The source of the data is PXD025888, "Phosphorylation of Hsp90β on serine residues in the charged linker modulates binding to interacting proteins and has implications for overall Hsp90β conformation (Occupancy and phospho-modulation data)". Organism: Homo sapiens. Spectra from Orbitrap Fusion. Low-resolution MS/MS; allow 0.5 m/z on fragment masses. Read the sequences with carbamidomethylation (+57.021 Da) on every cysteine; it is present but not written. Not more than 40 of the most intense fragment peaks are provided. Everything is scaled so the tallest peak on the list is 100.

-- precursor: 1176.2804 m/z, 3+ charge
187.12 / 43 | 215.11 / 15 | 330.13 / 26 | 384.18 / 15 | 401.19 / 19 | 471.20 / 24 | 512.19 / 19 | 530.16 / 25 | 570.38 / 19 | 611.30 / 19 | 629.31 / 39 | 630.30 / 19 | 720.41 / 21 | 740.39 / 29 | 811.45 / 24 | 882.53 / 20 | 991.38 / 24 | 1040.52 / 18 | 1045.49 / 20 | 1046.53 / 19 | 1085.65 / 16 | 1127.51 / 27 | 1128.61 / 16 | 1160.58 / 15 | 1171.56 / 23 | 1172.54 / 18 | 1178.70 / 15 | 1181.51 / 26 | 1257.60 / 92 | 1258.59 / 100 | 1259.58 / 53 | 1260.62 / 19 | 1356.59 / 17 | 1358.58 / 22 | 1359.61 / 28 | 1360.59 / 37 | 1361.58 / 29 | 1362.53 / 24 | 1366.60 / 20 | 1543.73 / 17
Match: TLDAEVVEK[+8.0142]PAK[+8.0142]EETVVENATPDYAAGLVSTQK[+8.0142]
Conf.: high, 99%
Alternatives: nothing close
Mods: a heavy SILAC label on K9, a heavy SILAC label on K12 and a heavy SILAC label on K33; Calculated mass: 3525.8152 Da; Matched intensity: 60%; Cleavages seen: 15 of 32; Measured neutral mass: 3525.819 Da; Order not shown by the fragments: T1-L2, V7-E18, N19-T21, G27-L28, T31-K33
Fragment ions: 187.12 is a2 | 215.11 is b2 | 330.13 is b3 | 384.18 is y3 | 401.19 is b4 | 471.20 is y4 | 512.19 is b5-H2O | 530.16 is b5 | 570.38 is y5 | 611.30 is b6-H2O | 629.31 is b6 | 630.30 is b6 isotope | 740.39 is y7 | 811.45 is y8 | 882.53 is y9 | 1040.52 is b19-H2O 2+ | 1045.49 is y10 | 1160.58 is y11 | 1257.60 is y12 | 1258.59 is y24-H2O 2+ | 1358.58 is y13 or b25 2+ | 1543.73 is y15